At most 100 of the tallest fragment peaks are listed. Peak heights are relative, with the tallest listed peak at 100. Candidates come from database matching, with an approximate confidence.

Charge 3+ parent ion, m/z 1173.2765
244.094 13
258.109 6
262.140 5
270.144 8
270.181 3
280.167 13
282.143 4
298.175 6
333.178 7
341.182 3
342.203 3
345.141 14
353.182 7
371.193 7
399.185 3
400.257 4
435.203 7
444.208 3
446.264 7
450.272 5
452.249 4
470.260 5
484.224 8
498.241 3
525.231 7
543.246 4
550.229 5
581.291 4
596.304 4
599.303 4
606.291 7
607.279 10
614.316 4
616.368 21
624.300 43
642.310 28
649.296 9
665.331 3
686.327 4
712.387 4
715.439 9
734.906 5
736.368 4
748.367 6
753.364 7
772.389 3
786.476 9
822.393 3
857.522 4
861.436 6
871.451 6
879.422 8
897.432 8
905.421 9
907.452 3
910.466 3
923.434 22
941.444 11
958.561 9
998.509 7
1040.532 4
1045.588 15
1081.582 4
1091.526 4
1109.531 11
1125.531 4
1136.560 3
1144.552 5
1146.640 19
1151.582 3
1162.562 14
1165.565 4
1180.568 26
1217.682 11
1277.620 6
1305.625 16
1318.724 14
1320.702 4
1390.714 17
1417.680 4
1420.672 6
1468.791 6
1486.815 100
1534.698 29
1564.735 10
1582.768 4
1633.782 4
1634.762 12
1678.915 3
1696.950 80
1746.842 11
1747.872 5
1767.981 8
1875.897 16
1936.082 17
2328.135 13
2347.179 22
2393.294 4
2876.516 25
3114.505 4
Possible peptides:
- NETPTVPGTPMPATSTPAAPLPATATSTAAVGLLADK (very strong, 99%)
Chemical formula: C153H253N39O53S
Precursor mass error: +1.6 ppm
Backbone bonds with an ion: 22 of 36
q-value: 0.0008
From protein: 2,5-dichloro-2,5-cyclohexadiene-1,4-diol dehydrogenase (linC3, A0ABY3Z486)
Residues: 2-38
Organism: Streptomyces rimosus
Assignments: y16 1486.815; y18 1696.950; b6-H2O 624.300; b6 642.310; y31 2876.516; y6 616.368; y12 1146.640; y21 1936.082; y11 1045.588; b3 345.141; y14 1318.724; b2 244.094; internal-PTV-H2O 280.167; y13 1217.682; b16-H2O 1564.735; y8 786.476; y10 958.561; y7 715.439; y19 1767.981; internal-PAT 270.144; b9-H2O 879.422; internal-PGTPM 484.224; b9 897.432; y3 333.178; b5-H2O 525.231; internal-PGTP 353.182; y4 446.264; internal-PTV 298.175; y16-H2O 1468.791; y16-H2O^2 734.906; internal-PAAPL 450.272; y2 262.140; y9 857.522; b11 1125.531; internal-PTVPG 452.249; b5 543.246; y26 2393.294; a6 614.316; internal-VGL 270.181; internal-TPAA 341.182; internal-PMPAT 498.241

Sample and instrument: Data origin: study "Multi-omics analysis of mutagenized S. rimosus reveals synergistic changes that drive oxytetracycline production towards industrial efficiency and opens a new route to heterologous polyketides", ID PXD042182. The sample comes from Streptomyces rimosus subsp. rimosus. Sample details: material: cells. Digestion protease: trypsin. Analysis was carried out on Q Exactive HF. Peaks come from MaxQuant's processed lists, in which most multiply charged fragments are given as 1+.